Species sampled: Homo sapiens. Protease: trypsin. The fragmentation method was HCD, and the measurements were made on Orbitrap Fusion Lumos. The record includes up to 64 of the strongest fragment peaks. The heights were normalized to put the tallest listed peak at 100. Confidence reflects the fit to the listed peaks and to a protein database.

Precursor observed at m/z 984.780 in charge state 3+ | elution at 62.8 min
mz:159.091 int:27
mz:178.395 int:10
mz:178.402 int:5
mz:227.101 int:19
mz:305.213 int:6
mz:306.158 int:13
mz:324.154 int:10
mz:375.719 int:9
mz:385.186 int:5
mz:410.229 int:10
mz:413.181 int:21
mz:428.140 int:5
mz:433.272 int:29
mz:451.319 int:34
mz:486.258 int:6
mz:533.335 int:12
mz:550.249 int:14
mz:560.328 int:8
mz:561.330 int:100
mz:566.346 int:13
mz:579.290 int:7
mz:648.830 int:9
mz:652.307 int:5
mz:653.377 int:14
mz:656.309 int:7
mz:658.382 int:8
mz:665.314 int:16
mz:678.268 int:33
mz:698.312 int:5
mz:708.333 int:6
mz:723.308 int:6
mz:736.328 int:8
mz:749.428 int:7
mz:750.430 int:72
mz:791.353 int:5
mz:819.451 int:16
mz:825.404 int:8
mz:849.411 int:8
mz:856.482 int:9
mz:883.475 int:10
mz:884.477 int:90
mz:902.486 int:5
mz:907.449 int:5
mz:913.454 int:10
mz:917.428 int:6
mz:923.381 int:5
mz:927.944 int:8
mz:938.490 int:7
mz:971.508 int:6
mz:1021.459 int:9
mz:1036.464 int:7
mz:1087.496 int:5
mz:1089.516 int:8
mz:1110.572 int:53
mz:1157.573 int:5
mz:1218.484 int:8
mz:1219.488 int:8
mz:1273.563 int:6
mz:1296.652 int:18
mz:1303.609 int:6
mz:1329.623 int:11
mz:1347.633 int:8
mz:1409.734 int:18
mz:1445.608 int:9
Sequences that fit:
#1 [+304.2071]-QQPPEPEWIGDGEST[+79.9663]S[+79.9663]PSDK[+304.2071] (confidence 55%)
#2 [+304.2071]-QQPPEPEWIGDGES[+79.9663]TS[+79.9663]PSDK[+304.2071] (confidence 40%)
Protein match: ATP-binding cassette sub-family F member 1 (ABCF1, Q8NE71)
Residues: 7-26
Protein's organism: Homo sapiens
Peak identities, assuming the first: {"b2": 561.330, "b5": 884.477, "y4": 750.430, "b7": 1110.572, "y1": 451.319, "b1": 433.272, "W immonium": 159.091, "internal PEW": 413.181, "internal PE": 227.101, "b9": 1409.734, "b8": 1296.652, "y5-98": 819.451, "internal PPEPE": 550.249, "y3": 653.377, "y2": 566.346, "a2": 533.335, "y5-98(2+)": 410.229, "internal PPE": 324.154, "a5": 856.482, "y4(2+)": 375.719, "y11-98": 1445.608, "internal PPEPEW": 736.328, "b3": 658.382, "y11-98(2+)": 723.308, "y5": 917.428, "tag ion": 305.213, "y9-98": 1273.563, "y7-98": 1087.496, "internal PEWIGD": 698.312}